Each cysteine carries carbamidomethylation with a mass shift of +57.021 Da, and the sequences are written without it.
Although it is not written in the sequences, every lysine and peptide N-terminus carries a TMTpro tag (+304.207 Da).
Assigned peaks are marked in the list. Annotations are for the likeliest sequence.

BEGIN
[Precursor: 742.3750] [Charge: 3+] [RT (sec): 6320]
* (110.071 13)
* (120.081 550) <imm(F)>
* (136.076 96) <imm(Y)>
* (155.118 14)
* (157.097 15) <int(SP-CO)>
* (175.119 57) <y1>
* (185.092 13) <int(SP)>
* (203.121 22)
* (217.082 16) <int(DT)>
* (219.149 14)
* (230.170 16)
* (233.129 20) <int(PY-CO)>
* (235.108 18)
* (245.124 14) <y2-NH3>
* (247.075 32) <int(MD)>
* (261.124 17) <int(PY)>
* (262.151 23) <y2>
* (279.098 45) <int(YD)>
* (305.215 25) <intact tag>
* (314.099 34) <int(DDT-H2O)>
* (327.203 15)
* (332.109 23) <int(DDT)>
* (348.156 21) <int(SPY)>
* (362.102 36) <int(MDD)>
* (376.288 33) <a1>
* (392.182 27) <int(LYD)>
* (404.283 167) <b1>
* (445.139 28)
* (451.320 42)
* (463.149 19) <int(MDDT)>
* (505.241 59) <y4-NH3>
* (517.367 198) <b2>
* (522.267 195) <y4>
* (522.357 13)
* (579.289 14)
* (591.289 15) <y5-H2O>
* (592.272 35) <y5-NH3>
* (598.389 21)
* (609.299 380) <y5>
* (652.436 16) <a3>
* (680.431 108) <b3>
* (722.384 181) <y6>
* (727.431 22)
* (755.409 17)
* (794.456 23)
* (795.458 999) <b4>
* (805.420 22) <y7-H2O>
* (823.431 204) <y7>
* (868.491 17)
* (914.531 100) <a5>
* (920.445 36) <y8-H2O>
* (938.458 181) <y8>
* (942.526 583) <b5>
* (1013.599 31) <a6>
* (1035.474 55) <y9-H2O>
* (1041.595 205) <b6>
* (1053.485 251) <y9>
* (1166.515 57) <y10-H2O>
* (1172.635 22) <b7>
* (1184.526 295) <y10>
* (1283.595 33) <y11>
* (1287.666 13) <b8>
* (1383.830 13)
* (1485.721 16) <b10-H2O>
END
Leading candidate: VLYDFVMDDTISPYSR (99%)
Modified residues: only the fixed ones
Chemical formula: C95[13C]7H154N20[15N]2O31S
Calculated monoisotopic mass: 2224.1047 Da
Mass error: -0.7 ppm
Bonds covered: 14 of 15
Precursor neutral mass: 2224.103 Da
Order not fixed by the main ion series: P13-Y14

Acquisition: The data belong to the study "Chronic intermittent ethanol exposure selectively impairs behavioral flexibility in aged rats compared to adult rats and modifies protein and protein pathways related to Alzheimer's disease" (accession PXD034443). The sample material stems from Rattus norvegicus. Conditions of this sample: material: hippocampus; time: young adult (8 weeks old at start); tmt mix: ethanol gavage and water gavage rats; fraction: 3. The proteins underwent trypsin digestion. Measurements were performed with Q Exactive HF as the instrument.